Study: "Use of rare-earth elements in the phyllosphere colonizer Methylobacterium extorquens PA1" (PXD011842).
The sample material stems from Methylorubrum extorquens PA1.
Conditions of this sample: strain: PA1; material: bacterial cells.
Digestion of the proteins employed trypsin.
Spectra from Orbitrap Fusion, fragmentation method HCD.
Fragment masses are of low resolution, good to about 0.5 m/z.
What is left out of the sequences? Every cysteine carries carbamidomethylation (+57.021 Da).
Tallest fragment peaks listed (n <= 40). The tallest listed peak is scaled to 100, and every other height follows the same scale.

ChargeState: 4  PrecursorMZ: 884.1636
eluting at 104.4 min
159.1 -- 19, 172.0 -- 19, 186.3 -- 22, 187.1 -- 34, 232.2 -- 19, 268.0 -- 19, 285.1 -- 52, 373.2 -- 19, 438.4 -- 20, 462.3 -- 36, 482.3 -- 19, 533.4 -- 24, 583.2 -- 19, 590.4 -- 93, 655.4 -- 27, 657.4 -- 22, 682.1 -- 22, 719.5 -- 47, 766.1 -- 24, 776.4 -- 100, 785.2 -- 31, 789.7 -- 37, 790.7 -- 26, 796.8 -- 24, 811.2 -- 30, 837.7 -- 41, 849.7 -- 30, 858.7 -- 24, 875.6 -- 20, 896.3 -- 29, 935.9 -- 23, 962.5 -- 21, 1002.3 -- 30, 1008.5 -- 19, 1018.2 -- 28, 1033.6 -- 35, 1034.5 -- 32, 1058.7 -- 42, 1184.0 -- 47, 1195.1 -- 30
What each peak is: 187.1 b2; 232.2 y2; 373.2 b4; 462.3 y4; 533.4 y5; 590.4 y6; 719.5 y7; 776.4 y8; 811.2 b14^2+; 896.3 b16^2+; 962.5 y10; 1033.6 y11
Potential peptides:
1. GESVTEREQFNLDDLGLEVGQALADAGEGADDRG (90%)
Modified residues: none; Precursor mass error: +1.8 ppm; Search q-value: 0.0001; Source protein: Large ribosomal subunit protein bL9 (rplI, A9W8G1); Location: 157-190; Protein's organism: Methylorubrum extorquens